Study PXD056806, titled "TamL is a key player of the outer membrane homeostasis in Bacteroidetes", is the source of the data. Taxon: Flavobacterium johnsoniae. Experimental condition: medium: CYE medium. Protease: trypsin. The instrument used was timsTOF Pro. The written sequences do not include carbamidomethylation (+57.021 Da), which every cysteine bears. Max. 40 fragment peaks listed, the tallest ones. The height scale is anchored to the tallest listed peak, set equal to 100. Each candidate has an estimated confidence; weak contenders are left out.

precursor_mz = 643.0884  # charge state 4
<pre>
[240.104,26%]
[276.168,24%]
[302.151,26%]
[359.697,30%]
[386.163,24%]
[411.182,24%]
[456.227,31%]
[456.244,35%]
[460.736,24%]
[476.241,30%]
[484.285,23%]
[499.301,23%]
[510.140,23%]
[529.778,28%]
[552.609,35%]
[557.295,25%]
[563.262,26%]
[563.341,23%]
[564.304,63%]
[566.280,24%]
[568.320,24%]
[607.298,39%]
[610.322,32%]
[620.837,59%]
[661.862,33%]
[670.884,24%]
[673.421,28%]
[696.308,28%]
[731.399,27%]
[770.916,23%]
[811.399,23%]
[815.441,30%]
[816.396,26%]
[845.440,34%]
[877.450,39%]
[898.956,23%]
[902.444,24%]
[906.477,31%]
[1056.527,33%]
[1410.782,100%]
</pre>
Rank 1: GFLHLYNGQEAVLAGALHAMDLTK
Confidence: 0.90
PTMs: none; Intensity explained: 32%; Bonds covered: 7 of 23; Organism: Flavobacterium johnsoniae; Stretches of unproven order: G1-L5, Q9-E10, A11-V12, A14-K24
Interpreted peaks:
* 1410.782 = y14
* 564.304 = y11^2
* 620.837 = y12^2
* 456.244 = y8-17^2
* 845.440 = b7
* 661.862 = y13-17^2
* 731.399 = b6
* 902.444 = b8
* 568.320 = b5